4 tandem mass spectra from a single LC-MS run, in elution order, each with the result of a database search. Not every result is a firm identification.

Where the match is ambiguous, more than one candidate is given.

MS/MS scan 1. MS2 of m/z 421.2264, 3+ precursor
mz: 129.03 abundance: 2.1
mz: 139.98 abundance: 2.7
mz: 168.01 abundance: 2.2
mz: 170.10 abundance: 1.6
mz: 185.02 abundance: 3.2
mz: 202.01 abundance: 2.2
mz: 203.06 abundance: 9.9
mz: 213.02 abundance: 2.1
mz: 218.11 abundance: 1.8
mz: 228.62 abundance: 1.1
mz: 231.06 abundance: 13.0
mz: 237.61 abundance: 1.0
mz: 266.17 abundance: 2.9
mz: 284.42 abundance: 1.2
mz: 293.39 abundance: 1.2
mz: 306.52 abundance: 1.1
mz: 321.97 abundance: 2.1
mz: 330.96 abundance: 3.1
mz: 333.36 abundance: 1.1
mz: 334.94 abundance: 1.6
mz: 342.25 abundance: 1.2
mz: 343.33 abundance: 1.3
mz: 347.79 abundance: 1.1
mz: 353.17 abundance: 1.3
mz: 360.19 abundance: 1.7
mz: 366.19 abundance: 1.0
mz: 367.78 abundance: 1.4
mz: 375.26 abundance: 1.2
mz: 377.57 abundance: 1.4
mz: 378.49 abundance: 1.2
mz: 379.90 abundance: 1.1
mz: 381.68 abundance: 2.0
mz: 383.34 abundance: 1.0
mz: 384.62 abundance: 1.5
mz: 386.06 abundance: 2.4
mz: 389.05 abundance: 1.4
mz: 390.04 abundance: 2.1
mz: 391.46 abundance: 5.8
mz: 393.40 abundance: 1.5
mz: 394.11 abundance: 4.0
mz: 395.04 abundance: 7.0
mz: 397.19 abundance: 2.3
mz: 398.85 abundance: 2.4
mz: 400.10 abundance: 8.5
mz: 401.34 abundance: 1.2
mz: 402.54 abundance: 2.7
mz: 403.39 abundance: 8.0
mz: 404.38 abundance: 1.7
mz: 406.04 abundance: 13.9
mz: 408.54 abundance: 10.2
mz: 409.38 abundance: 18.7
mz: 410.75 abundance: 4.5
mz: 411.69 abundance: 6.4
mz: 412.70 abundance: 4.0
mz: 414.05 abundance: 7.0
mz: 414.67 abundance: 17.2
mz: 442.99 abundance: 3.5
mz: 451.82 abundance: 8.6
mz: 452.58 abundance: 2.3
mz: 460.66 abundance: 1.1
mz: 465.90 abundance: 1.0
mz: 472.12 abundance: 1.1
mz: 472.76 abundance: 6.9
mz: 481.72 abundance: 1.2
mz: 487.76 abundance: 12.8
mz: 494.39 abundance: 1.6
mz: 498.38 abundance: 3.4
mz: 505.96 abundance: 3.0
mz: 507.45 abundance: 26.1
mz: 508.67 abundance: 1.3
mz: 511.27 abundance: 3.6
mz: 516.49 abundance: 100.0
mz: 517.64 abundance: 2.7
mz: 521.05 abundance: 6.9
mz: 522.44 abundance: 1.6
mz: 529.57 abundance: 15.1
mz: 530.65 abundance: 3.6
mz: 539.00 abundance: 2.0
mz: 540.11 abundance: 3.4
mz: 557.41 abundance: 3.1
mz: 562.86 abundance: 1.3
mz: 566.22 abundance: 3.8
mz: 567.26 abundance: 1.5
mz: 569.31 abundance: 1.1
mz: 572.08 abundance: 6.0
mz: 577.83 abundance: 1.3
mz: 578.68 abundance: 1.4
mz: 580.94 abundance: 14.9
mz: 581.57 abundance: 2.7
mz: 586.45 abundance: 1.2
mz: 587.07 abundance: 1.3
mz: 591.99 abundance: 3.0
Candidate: TEELEE[Carbamidomethyl]AKKK
ID confidence: 30%
Alternatives: TEELE[Carbamidomethyl]EAKKK - 15%; TEELEEAK[Carbamidomethyl]KK - 15%; TEELEEAKK[Carbamidomethyl]K - 10%
Localization is not certain.
Observed mass: 1260.657 Da
Interpreted peaks for the leading candidate:
| m/z | ion |
|---|---|
| 203.06 | a2 |
| 231.06 | b2 |
| 403.39 | y3 |
| 404.38 | y3 isotope |
| 451.82 | y7(2+) |
| 507.45 | y8-18(2+) |
| 516.49 | y8(2+) |
| 580.94 | y9(2+) |

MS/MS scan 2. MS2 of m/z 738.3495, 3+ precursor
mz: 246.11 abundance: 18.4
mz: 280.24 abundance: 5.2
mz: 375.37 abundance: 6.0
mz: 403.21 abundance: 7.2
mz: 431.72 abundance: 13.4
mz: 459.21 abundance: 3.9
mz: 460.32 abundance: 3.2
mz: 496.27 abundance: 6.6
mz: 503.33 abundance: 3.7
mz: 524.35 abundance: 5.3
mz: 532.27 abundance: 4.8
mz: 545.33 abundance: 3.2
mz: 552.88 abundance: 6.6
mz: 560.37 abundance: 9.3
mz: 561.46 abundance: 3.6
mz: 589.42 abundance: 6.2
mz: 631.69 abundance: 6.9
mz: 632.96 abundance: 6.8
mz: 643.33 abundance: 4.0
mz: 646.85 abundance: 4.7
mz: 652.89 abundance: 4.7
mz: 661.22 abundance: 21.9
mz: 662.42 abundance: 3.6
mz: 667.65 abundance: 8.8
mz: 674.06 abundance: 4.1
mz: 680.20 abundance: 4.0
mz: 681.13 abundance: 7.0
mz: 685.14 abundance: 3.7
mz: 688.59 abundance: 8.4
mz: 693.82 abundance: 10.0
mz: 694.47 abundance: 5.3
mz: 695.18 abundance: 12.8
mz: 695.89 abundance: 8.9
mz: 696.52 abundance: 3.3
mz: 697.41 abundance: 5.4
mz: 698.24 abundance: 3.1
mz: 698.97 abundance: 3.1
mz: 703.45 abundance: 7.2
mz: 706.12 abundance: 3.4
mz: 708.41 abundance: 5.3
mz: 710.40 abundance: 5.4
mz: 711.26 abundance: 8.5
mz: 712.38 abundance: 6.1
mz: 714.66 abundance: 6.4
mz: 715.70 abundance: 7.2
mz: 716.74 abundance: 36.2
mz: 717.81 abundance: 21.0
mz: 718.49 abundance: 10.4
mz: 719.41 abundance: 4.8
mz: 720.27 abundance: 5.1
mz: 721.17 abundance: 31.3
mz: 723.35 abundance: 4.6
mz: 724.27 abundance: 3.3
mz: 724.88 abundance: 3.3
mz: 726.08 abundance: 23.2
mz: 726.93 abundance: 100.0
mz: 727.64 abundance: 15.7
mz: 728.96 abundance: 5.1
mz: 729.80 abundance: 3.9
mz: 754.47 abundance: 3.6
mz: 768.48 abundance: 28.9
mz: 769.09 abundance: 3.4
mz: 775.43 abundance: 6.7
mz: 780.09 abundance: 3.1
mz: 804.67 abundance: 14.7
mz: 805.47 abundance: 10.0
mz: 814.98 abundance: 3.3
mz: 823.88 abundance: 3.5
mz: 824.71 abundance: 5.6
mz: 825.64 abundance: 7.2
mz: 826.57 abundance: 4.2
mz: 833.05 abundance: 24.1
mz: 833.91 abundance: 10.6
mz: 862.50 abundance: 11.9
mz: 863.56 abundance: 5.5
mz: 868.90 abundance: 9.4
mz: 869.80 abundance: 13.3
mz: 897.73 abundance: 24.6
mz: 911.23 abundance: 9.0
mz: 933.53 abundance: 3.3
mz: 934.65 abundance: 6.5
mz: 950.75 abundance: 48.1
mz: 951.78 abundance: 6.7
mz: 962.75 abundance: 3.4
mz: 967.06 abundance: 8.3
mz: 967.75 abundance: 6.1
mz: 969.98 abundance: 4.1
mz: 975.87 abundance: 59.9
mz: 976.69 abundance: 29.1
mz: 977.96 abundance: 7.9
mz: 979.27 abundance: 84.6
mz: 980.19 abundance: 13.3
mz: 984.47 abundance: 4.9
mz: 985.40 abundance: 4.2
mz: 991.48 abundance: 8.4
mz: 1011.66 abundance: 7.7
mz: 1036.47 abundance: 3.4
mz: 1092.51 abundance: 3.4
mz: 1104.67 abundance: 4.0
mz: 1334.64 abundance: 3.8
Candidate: QKYEESQSELESSQK[Carbamidomethyl]EAR
ID confidence: 60%
Alternatives: QKYEESQSELESSQKE[Carbamidomethyl]AR - 15%
Localization is not certain.
Observed mass: 2212.027 Da
Interpreted peaks for the leading candidate:
| m/z | ion |
|---|---|
| 246.11 | y2 |
| 403.21 | b3-17 |
| 431.72 | y7(2+) |
| 552.88 | y9(2+) |
| 560.37 | y4 |
| 561.46 | y4 isotope |
| 661.22 | b5-17 or y11(2+) |
| 695.89 | y17(3+) |
| 711.26 | b12-17(2+) or b12-18(2+) |
| 724.88 | y12(2+) |
| 768.48 | y13(2+) |
| 775.43 | y6 |
| 833.05 | y14(2+) |
| 862.50 | y7 |
| 863.56 | y7 isotope |
| 897.73 | y15(2+) |
| 911.23 | b15-18(2+) or b15-17(2+) |
| 975.87 | b16-18(2+) or b16-17(2+) |
| 979.27 | y16(2+) |
| 984.47 | b16(2+) |
| 991.48 | y8 |
| 1104.67 | y9 |

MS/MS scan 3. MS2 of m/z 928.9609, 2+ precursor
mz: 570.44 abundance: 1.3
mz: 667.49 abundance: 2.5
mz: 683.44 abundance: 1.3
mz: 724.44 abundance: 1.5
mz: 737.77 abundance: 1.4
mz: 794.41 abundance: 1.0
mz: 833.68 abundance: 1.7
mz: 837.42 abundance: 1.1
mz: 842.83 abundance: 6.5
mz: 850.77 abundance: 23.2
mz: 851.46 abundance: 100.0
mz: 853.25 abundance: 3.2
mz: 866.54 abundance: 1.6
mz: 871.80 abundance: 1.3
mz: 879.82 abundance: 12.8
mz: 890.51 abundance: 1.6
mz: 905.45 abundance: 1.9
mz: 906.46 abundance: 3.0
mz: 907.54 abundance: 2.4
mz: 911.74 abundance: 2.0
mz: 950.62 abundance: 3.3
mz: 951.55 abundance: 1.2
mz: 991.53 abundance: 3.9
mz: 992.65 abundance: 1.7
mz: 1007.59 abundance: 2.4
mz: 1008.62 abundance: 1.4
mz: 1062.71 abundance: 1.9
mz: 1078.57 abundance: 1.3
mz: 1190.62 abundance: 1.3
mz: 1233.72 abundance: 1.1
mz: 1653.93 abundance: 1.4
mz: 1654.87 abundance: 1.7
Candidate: VGP[Oxidation]P[Oxidation]GPSGNAGPP[Oxidation]GPP[Oxidation]GPVGK
ID confidence: 65%
Alternatives: none found
Observed mass: 1855.907 Da
Interpreted peaks:
| m/z | ion |
|---|---|
| 570.44 | y6 |
| 667.49 | y7 |
| 850.77 | y19(2+) |
| 866.54 | b10 |
| 879.82 | y20(2+) |
| 906.46 | b11-17 |
| 991.53 | y11 |
| 992.65 | y11 isotope |
| 1190.62 | b14 |
| 1653.93 | b19 |
| 1654.87 | b19 isotope |

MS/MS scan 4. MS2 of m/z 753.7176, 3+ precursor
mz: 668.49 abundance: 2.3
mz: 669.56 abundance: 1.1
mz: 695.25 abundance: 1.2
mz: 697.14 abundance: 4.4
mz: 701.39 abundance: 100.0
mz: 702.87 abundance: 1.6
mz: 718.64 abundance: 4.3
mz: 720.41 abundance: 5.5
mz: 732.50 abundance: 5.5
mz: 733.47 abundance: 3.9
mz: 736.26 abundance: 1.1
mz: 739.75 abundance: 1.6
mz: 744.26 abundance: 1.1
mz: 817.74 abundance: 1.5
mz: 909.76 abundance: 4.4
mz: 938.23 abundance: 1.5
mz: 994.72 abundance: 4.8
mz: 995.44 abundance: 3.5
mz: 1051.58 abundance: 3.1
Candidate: TGP[Oxidation]P[Oxidation]GPSGIAGPP[Oxidation]GPP[Oxidation]GAAGKEGIR
ID confidence: 25%
Alternatives: none found
Observed mass: 2258.131 Da
Interpreted peaks:
| m/z | ion |
|---|---|
| 668.49 | y14(2+) |
| 697.14 | y15(2+) |
| 701.39 | b16(2+) |
| 732.50 | y16(2+) |
| 909.76 | y20(2+) |
| 994.72 | y22(2+) |

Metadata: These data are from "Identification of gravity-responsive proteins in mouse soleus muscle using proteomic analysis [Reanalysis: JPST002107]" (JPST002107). In terms of species, the sample is from Mus musculus. The sample: strain: C57BL/6J; material: soleus muscle; treatment: hindlimb unloading. Protease: trypsin. The mass spectrometer was LTQ Orbitrap Elite. Low-resolution MS/MS; allow 0.5 m/z on fragment masses.